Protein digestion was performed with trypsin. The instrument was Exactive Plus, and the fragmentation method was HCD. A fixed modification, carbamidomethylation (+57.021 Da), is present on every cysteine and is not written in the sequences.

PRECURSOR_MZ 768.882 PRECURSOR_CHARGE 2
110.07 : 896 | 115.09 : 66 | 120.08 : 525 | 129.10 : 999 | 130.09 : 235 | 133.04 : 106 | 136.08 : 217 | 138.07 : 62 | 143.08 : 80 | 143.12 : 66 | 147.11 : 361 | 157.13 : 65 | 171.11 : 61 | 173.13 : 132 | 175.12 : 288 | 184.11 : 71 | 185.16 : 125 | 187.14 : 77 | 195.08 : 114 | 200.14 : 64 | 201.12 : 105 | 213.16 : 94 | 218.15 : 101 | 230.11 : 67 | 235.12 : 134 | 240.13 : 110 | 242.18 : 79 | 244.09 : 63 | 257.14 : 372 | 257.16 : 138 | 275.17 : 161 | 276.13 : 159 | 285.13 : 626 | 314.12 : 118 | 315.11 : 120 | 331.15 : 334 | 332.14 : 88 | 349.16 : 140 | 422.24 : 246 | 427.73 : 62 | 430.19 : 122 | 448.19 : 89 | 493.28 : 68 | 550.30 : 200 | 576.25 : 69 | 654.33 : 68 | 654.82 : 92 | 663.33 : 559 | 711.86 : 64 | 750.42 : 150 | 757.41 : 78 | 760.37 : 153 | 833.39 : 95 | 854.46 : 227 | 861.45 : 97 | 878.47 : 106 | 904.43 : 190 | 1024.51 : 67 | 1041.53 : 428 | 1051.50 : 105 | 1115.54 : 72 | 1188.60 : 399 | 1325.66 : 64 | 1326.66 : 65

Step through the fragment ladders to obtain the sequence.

Precursor neutral mass is 1535.749 Da (m/z 768.882, charge state 2+).

Series: y; read from: C-terminus; start: water plus a proton (19.018):
y1 147.11: +128.09 = K
y2 275.17: +128.06 = Q
y3 422.24: +147.07 = F
y4 493.28: +71.04 = A
y5 550.30: +57.02 = G
y7 750.42: +200.12 = a gap (could be L/I + S, or T + V, in either order)
y8 878.47: +128.05 = Q
y9 1041.53: +163.06 = Y
y10 1188.60: +147.07 = F
y11 1325.66: +137.06 = H
Beyond the last y ion, up to the whole peptide (MH+): 211.10 = a gap (could be N + P, in either order)

Partial sequence: <211.10>HFYQ<200.12>GAFQK.

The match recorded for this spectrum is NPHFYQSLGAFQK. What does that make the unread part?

NP weighs 211.096, for the gap of 211.10.
SL weighs 200.116, for the gap of 200.12.
The peptide's calculated mass is 1535.752 Da.

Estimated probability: 99%
Ion assignments: 110.07 imm(H), 120.08 imm(F), 129.10 y1-H2O, 130.09 y1-NH3, 136.08 imm(Y), 143.12 internal-LG-CO, 147.11 y1, 171.11 internal-LG, 173.13 internal-SL-CO, 184.11 a2, 195.08 b2-NH3, 201.12 internal-SL, 235.12 internal-PH, 257.14 internal-HF-CO, 257.16 y2-H2O, 275.17 y2, 276.13 internal-FQ, 285.13 internal-HF, 331.15 b3-H2O, 332.14 b3-NH3, 349.16 b3, 422.24 y3, 448.19 internal-HFY, 493.28 y4, 550.30 y5, 654.33 y11-H2O(2+), 654.82 y11-NH3(2+), 663.33 y11(2+), 711.86 y12(2+), 750.42 y7, 760.37 parent-NH3(2+), 861.45 y8-NH3, 878.47 y8, 1024.51 y9-NH3, 1041.53 y9, 1188.60 y10, 1325.66 y11